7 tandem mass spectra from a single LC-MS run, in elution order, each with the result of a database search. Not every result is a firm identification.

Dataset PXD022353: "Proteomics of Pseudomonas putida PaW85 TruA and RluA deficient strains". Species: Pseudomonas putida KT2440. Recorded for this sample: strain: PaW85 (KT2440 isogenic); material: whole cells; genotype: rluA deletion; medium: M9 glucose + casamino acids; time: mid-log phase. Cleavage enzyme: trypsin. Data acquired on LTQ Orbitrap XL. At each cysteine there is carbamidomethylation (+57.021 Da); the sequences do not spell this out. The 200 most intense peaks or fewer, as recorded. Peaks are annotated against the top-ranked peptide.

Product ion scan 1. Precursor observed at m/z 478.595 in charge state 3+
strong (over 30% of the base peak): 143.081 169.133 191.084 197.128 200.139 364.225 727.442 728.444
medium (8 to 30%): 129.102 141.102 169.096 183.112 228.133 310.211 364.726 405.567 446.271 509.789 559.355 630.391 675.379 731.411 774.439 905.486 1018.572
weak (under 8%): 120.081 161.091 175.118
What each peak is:
191.084: a2+
675.379: y6+
1018.572: y9+
905.486: y8+
405.567: y11+++
774.439: y7+
509.789: y9++
175.118: y1+
Interpretation: SMPVLMVTAEAKR selected as M+1
ID confidence: highly likely
Other possibilities: AM(ox)PVLMVTAEAKR selected as M+1 - less likely

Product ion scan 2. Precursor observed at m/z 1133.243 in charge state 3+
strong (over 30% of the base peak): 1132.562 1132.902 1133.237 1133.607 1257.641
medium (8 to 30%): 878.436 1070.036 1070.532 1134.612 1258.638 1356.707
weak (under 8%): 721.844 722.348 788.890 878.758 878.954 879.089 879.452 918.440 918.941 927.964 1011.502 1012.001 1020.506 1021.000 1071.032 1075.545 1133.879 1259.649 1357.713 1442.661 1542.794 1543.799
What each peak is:
1257.641: y12+
1070.532: b21++ 13C
1070.036: b21++
1258.638: y12+ 13C
1356.707: y13+
1071.032: b21++ 13C2
721.844: b14++
1542.794: y15+
1012.001: b20-NH3++
1020.506: b20++
1357.713: y13+ 13C
1021.000: b20++ 13C
1011.502: b20-H2O++
1543.799: y15+ 13C
1442.661: b14+
722.348: b14++ 13C
918.941: b18-H2O++ 13C
1259.649: y12+ 13C2
1075.545: b11+
918.440: b18-H2O++
Interpretation: SASATRTDTALHETPQSVSVVPNDVLVDTGATR selected as M+2
ID confidence: about even

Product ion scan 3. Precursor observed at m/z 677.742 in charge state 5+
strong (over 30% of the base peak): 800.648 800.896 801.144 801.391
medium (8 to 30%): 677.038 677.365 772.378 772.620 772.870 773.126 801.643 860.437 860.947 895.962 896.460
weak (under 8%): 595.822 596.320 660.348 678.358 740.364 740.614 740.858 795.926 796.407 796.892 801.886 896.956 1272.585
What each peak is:
895.962: y17++
896.460: y17++ 13C
860.437: y16++
595.822: y11++
795.926: y15++
660.348: y12++
896.956: y17++ 13C2
596.320: y11++ 13C
Interpretation: AILEQMRIDEEQHAESALEAGGYRFPAPVR selected as M+1
ID confidence: about even

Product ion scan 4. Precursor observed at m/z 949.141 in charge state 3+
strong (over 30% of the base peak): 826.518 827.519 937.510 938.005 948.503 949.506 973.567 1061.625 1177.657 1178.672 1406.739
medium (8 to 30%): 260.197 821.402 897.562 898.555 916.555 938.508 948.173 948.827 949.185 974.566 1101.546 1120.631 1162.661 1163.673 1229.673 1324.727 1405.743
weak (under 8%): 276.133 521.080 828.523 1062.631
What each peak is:
973.567: y10+
1177.657: y12+
974.566: y10+ 13C
1101.546: b10+
1120.631: y11+
1324.727: y13+
260.197: y2+
916.555: y9+
Interpretation: TEENAKIDTVMSNSFGFGGTNATLVLK selected as M+1
ID confidence: highly likely

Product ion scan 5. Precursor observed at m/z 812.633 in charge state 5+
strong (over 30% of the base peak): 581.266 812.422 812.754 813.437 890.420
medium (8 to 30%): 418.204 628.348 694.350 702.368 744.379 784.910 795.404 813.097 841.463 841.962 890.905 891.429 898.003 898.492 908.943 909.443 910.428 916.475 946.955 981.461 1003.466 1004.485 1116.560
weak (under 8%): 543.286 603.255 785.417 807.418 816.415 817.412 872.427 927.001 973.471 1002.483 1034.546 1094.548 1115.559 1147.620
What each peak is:
581.266: y5+
910.428: y8+
981.461: y9+
841.463: b15++
841.962: b15++ 13C
418.204: y4+
795.404: y7+
784.910: b14++
898.003: b16++
694.350: y6+
603.255: b5+
785.417: b14++ 13C
1094.548: y10+
Interpretation: ARMEDPNKPIGVFLLLGPSGVGKTETALALADTLYGGER selected as M+2
ID confidence: highly likely

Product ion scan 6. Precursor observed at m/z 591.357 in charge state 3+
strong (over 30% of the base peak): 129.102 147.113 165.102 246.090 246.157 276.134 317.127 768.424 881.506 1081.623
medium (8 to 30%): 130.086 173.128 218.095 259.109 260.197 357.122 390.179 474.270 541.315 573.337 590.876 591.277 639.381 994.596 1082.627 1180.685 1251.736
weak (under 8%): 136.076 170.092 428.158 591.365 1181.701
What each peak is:
246.157: y2+
573.337: y5+
474.270: y4+
Interpretation: KLLLQVFNELVLDAR selected as M+1
ID confidence: about even

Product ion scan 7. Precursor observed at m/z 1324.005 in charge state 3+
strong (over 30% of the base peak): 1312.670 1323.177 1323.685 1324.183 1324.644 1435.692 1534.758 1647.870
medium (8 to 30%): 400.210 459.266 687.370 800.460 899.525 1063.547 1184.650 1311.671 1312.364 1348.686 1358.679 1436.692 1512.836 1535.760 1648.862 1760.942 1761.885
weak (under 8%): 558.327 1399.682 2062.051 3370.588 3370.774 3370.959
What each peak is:
459.266: y5+
800.460: y8+
1184.650: y12+
687.370: y7+
1512.836: y15+
899.525: y9+
558.327: y6+
Interpretation: GDISLTYFEMGTLAAFWLFYQSQLDAVVLEVGLGGR selected as M+3
ID confidence: about even